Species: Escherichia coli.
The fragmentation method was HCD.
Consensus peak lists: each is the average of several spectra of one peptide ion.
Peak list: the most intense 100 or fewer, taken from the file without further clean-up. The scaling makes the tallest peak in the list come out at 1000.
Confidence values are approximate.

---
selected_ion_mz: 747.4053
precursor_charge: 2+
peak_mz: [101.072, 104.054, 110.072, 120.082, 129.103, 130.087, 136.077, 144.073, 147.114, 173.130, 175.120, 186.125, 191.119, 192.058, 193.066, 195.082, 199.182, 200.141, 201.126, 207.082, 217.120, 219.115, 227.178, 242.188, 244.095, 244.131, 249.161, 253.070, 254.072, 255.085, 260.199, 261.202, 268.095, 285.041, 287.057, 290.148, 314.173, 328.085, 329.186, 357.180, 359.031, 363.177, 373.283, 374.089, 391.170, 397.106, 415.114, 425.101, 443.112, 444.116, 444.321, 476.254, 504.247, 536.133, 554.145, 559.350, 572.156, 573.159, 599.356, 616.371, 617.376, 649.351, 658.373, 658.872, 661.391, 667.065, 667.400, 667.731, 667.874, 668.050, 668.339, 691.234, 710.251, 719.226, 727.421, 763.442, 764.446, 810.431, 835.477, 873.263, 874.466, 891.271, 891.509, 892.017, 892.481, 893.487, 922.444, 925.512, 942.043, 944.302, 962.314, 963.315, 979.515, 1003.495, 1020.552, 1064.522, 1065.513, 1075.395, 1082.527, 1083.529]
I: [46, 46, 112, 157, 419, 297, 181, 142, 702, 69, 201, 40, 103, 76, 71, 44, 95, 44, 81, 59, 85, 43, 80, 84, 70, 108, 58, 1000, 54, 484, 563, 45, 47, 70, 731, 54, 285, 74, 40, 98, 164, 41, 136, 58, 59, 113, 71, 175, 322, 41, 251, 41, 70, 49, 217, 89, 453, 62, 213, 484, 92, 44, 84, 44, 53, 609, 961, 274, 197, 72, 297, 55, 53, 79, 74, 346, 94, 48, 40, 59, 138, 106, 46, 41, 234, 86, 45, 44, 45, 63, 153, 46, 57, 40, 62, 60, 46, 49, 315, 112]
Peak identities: 147.114 = y1; 260.199 = y2; 373.283 = y3; 444.321 = y4; 559.350 = y5; 616.371 = y6; 763.442 = y7; 892.481 = y8; 979.515 = y9; 227.178 = b2; 129.103 = y1-H2O; 130.087 = y1-NH3; 242.188 = y2-H2O; 874.466 = y8-H2O; 199.182 = a2; 244.095 = int. GDA; 357.180 = int. GDAI; 391.170 = int. FGDA; 120.082 = Imm-F; 261.202 = y2 iso1; 617.376 = y6 iso1; 764.446 = y7 iso1; 893.487 = y8 iso1
Top hit: LLKC(+57.02)SEFGDAIIK
Chance of being right: 0.99
PTMs: carbamidomethylation on C4
Calculated monoisotopic mass: 1492.7960 Da
Matched intensity: 30%